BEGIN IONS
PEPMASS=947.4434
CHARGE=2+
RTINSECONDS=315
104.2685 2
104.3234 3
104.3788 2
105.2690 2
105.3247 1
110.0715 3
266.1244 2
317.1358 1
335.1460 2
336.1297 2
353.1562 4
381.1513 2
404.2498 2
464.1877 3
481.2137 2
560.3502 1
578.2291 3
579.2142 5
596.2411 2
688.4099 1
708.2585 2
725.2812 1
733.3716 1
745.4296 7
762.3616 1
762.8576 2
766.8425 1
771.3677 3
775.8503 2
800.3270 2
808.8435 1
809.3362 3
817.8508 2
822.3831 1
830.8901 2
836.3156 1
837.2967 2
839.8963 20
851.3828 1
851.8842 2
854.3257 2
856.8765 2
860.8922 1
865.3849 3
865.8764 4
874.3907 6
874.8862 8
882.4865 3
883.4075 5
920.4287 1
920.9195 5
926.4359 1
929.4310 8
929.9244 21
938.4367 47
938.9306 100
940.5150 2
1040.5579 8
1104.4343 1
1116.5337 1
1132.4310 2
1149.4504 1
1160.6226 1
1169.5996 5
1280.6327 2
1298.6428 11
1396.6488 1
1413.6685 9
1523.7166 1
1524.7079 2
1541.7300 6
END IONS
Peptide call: QSHQDEETGHGQRGSIK
Est. probability: 0.99
Could also be: none found
Monoisotopic mass: 1892.8725 Da; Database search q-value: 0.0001; Precursor neutral mass: 1892.872 Da; Residues whose order the peaks leave open: T8-G9, G14-S15
Fragment assignments: 404.2498 [y_4] | 560.3502 [y_5] | 688.4099 [y_6] | 745.4296 [y_7] | 882.4865 [y_8] | 1040.5579 [y_10] | 1169.5996 [y_11] | 1298.6428 [y_12] | 1413.6685 [y_13] | 1541.7300 [y_14] | 771.3677 [y_14 2+] | 839.8963 [y_15 2+] | 883.4075 [y_16 2+] | 353.1562 [b_3] | 481.2137 [b_4] | 596.2411 [b_5] | 725.2812 [b_6] | 854.3257 [b_7] | 1149.4504 [b_10] | 817.8508 [b_15 2+] | 874.3907 [b_16 2+] | 1280.6327 [y_12-H2O] | 1396.6488 [y_13-NH3] | 1523.7166 [y_14-H2O] | 1524.7079 [y_14-NH3] | 762.3616 [y_14-H2O 2+] | 762.8576 [y_14-NH3 2+] | 830.8901 [y_15-H2O 2+] | 335.1460 [b_3-H2O] | 336.1297 [b_3-NH3] | 464.1877 [b_4-NH3] | 578.2291 [b_5-H2O] | 579.2142 [b_5-NH3] | 708.2585 [b_6-NH3] | 836.3156 [b_7-H2O] | 837.2967 [b_7-NH3] | 1132.4310 [b_10-NH3] | 808.8435 [b_15-H2O 2+] | 809.3362 [b_15-NH3 2+] | 865.3849 [b_16-H2O 2+] | 865.8764 [b_16-NH3 2+] | 938.4367 [precursor-H2O 2+] | 938.9306 [precursor-NH3 2+] | 266.1244 [int HQ] | 381.1513 [int HQD] | 110.0715 [Imm-H] | 874.8862 [b_16 2+ isotope]

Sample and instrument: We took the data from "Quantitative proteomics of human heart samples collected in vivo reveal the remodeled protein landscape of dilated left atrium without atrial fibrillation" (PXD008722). The sample under study is from Homo sapiens. The digestion used trypsin. Data were collected with HCD fragmentation on Q Exactive.